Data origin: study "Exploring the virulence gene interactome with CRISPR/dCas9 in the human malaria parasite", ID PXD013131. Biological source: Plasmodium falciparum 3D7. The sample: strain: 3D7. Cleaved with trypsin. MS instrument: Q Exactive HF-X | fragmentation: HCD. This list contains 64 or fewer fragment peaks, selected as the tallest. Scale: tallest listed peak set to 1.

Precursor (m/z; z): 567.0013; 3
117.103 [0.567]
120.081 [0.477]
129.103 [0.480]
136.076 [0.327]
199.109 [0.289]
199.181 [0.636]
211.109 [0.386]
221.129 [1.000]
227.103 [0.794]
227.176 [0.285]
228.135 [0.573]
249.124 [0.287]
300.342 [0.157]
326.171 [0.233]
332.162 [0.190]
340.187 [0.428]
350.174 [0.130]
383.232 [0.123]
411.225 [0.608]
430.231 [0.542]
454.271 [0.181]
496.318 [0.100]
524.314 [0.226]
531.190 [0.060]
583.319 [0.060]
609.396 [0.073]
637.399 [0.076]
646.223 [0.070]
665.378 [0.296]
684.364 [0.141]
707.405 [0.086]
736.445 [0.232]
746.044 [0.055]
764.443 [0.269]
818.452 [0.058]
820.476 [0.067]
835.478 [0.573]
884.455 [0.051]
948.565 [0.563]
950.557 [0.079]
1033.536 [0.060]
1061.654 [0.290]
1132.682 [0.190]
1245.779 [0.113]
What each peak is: 665.378 (y5), 764.443 (y6 +V), 835.478 (y7 +A), 948.565 (y8 +L), 1061.654 (y9 +I), 1132.682 (y10 +A), 1245.779 (y11 +L), 736.445 (y13^2 +PE), 228.135 (b2 +VQ), 129.103 (y1-H2O), 818.452 (y7-NH3), 211.109 (b2-NH3), 340.187 (int PEL), 411.225 (int PELA), 120.081 (F immonium)
Likeliest peptide: VQPELAILAVNTFRK [secure]
Modifications: none
Molecular formula: C78H131N21O21
Bond coverage: 8 of 14
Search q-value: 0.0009
Source protein: AP complex subunit beta (PF3D7_0528100, Q8I3I6)